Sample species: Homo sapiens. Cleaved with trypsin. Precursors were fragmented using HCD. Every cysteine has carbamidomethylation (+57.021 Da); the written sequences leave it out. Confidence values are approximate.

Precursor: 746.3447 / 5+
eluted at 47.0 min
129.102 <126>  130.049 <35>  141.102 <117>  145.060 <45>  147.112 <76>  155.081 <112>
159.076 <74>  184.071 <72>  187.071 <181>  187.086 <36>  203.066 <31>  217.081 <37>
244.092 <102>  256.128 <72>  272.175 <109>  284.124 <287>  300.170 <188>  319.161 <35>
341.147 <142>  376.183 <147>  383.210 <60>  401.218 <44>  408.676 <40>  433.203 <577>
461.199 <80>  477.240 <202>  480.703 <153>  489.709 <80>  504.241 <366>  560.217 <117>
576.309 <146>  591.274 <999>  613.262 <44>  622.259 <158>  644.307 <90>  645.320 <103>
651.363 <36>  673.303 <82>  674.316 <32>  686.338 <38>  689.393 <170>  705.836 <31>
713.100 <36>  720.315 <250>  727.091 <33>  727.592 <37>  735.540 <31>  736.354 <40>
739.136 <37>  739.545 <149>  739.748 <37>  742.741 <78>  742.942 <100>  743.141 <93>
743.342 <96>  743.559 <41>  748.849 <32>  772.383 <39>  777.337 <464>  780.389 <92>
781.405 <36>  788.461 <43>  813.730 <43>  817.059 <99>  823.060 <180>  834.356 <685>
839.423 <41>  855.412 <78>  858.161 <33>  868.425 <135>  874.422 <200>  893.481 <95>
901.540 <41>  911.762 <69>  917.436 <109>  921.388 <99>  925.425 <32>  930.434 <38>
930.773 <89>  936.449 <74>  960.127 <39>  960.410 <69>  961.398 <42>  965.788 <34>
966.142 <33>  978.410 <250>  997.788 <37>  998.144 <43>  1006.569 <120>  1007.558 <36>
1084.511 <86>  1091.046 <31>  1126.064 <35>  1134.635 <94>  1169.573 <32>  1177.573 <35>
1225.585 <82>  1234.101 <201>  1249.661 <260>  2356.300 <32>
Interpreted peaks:
y1: 147.11
y3: 319.16
y4: 376.18
y5: 433.20
y6: 504.24
y7: 591.27
y8: 720.32
y9: 777.34
y10: 834.36
y11: 921.39
y11(2+): 461.20
y12: 978.41
y12(2+): 489.71
b2: 300.17
b3: 401.22
b5: 651.36
b7: 893.48
b8: 1006.57
b9: 1134.64
b10: 1249.66
b19(2+): 1126.06
b20(2+): 1169.57
b21(2+): 1234.10
b21(3+): 823.06
b22(3+): 855.41
b23(3+): 874.42
b24(3+): 917.44
b25(3+): 936.45
y1-H2O: 129.10
y10-H2O(2+): 408.68
y12-H2O: 960.41
y12-H2O(2+): 480.70
y15-H2O(2+): 622.26
b3-H2O: 383.21
b21-NH3(2+): 1225.59
a2: 272.18
precursor-H2O(5+): 742.74
precursor-NH3(5+): 742.94
GS internal: 145.06
PG internal: 155.08
AS internal: 159.08
GE internal: 187.07
DS internal: 203.07
SE internal: 217.08
QD internal: 244.09
EPG internal: 284.12
PGEG internal: 341.15
precursor-NH3(5+) M+1: 743.14
precursor-NH3(5+) M+2: 743.34
Match: LWTIHELLQDSKPDKDMEASEPGEGSGGESAGGGDK
Chance of being right: 99%
Chemical formula: C156H243N43O61S; Monoisotopic mass: 3726.6955 Da; Error: -2.3 ppm; Share of listed intensity explained: 72%; Cleavages seen: 23 of 35; Protein match: Coiled-coil domain-containing protein 107 (CCDC107, Q8WV48); Protein positions: 153-188; Order not fixed by the main ion series: L1-W2, I4-H5, E6-L7, S11-A19, G34-D35